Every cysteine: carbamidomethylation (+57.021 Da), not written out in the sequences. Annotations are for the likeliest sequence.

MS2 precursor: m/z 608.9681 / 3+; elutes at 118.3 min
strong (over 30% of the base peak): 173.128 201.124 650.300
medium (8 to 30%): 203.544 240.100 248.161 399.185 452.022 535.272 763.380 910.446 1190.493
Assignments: [(248.161, "y2 +TK"), (535.272, "y5 +SAE"), (650.300, "y6 +D"), (763.380, "y7 +L"), (910.446, "y8 +F"), (201.124, "b2 +SI"), (399.185, "b4-H2O"), (173.128, "a2")]
Sequences that fit:
  SIESIEQQFLDSAETK (prob. 0.90)
Elemental formula: C78H125N19O31
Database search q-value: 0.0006
Residues the ladder does not order: S1-I2, E3-Q8, S12-E14, T15-K16

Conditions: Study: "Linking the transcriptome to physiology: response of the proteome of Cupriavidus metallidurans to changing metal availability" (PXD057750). Organism(s): Cupriavidus metallidurans CH34. Digested with trypsin. Instrument used: Orbitrap Exploris 480. Fragmentation used: HCD.